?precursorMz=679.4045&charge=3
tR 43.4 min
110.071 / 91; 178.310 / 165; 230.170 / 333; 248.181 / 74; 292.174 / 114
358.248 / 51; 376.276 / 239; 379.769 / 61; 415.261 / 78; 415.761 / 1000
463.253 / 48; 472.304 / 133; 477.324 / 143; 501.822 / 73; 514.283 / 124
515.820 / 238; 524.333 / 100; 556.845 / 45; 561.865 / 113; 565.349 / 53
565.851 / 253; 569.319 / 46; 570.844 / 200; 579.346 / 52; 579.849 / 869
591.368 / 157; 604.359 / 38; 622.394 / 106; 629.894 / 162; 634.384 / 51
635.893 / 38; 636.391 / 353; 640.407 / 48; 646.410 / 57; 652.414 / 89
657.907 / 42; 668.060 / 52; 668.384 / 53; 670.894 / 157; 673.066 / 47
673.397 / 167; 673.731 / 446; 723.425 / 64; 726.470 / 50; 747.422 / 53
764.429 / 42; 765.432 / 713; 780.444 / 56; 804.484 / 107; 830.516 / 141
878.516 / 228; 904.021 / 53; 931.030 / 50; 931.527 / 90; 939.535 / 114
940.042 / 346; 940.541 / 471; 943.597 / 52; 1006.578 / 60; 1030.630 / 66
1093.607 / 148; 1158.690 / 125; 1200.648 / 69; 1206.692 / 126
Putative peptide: (tmt)-K(tmt)QDISQISSNTK(tmt) 99%
Modifications: a TMT 6/10/11-plex tag on the N-terminus, a TMT 6/10/11-plex tag on K1 and a TMT 6/10/11-plex tag on K12
Calculated monoisotopic mass: 2035.1882 Da
Matched intensity: 62%
Cleavages seen: 9 of 11
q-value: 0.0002
Measured neutral mass: 2035.192 Da
Order not shown by the fragments: K1-Q2
Assigned peaks: 415.761 b_3(2+) | 579.849 b_6(2+) | 765.432 y_5 | 673.731 parent-17(3+) | 636.391 b_7(2+) | 230.170 tag ion | 376.276 y_1 | 515.820 b_5(2+) | 878.516 y_6 | 570.844 b_6-18(2+) | 673.397 parent-18(3+) | 591.368 y_3 | 1093.607 y_8 | 477.324 y_2 | 830.516 b_3 | 472.304 b_4(2+) | 1206.692 y_9 | 1158.690 b_6 | 1030.630 b_5 | 723.425 b_9(2+) | 1006.578 y_7 | 780.444 b_10(2+) | 747.422 y_5-18 | 943.597 b_4 | 358.248 b_2(2+)

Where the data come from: This sample is of Arabidopsis thaliana origin. Experimental condition: strain: Col-4; material: seedlings; genotype: wild type; medium: half-strength Murashige and Skoog, 1% sucrose, agar; fraction: 5. Proteins were subjected to digestion with trypsin. Precursors were fragmented using HCD; instrument: Orbitrap Fusion Lumos.